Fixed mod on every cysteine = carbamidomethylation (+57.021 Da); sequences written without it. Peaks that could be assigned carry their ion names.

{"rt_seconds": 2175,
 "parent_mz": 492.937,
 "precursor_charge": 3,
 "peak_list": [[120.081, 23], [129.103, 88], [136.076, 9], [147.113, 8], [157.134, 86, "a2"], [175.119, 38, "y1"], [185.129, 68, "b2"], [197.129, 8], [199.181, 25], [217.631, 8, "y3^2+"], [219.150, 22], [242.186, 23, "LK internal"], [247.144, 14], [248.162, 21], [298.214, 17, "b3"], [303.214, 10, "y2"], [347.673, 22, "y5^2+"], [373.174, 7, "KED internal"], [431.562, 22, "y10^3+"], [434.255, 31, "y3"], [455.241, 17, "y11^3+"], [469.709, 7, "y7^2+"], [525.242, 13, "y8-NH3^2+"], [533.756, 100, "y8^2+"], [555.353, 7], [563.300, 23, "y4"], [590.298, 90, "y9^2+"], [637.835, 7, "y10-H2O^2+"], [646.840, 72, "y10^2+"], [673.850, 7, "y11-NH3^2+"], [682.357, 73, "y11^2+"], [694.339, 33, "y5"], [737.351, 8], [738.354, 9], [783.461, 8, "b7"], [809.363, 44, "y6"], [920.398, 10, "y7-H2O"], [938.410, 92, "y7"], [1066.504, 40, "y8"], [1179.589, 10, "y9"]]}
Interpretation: LAILKEDMEMKR, 0.99
PTMs: none
Matched intensity: 80%
Taxon: Homo sapiens

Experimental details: Species sampled: Homo sapiens. Digestion enzyme: trypsin. Ion dissociation was performed by HCD.